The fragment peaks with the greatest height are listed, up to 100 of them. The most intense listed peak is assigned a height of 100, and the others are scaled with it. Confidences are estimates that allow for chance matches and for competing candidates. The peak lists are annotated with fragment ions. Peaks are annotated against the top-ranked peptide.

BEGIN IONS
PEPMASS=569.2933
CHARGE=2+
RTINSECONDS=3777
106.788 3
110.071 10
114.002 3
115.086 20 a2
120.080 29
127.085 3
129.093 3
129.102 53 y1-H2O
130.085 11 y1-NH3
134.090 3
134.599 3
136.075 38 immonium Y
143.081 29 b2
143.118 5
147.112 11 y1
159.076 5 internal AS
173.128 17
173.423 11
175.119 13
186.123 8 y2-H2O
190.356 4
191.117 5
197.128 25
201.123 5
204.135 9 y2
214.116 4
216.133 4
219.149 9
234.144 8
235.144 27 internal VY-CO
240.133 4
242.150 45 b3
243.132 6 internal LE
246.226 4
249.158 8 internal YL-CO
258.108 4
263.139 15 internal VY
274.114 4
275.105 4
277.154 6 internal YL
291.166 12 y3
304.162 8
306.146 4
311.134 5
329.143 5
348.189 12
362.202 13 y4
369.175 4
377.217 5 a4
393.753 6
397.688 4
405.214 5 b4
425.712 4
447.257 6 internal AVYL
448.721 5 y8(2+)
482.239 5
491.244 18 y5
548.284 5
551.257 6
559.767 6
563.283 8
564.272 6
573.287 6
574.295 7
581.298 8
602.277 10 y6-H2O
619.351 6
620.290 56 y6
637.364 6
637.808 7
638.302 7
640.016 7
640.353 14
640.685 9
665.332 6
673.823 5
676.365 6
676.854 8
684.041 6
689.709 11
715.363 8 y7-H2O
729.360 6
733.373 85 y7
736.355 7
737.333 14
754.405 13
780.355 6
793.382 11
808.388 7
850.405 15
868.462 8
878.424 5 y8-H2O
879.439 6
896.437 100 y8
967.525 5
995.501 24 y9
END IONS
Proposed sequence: AAVYLEEASGK, probability 99%
Monoisotopic mass: 1136.5714 Da; Intensity explained: 57%; Cleavages seen: 9 of 10; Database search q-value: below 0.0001; Protein: Bifunctional oligoribonuclease/PAP phosphatase NrnA (WMQ36_17680, A0ABV1D8V0); Species: Enterocloster hominis; Observed mass: 1136.572 Da

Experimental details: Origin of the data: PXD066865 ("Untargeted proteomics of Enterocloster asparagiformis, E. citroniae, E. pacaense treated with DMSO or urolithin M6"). Sample conditions: material: cell lysate; treatment: vehicle (DMSO); time: 4 h. The proteins had been digested by trypsin. Tandem mass spectra were obtained on Orbitrap Fusion.